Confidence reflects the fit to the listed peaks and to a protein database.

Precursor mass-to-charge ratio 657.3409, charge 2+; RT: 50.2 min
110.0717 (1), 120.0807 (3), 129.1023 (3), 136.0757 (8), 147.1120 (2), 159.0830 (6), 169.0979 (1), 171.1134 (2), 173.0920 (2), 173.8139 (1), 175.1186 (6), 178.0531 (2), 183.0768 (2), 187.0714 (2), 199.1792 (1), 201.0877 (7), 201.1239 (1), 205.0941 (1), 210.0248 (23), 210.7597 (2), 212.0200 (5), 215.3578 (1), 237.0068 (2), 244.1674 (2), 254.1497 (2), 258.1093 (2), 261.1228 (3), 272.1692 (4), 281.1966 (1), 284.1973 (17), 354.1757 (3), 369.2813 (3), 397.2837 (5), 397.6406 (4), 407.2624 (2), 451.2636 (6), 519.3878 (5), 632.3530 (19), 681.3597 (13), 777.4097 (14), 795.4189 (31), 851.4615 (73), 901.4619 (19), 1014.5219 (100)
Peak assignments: {"y1": 175.1186, "y3": 451.2636, "y5": 681.3597, "y7": 851.4615, "y8": 1014.5219, "b2": 201.0877, "y6-NH3": 777.4097, "b2-H2O": 183.0768, "a2": 173.0920, "int(AV)": 171.1134, "Imm-Y": 136.0757}
Top candidate: EAVYGLTELYR
Posterior probability: 99%
PTMs: none
Theoretical neutral mass: 1312.6663 Da
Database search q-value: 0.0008
Taxon: Chlamydomonas reinhardtii
Observed mass: 1312.667 Da

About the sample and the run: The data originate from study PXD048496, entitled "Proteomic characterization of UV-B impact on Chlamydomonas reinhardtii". In terms of species, the sample is from Chlamydomonas reinhardtii. The peptides result from digestion with trypsin. Recorded on Q Exactive HF.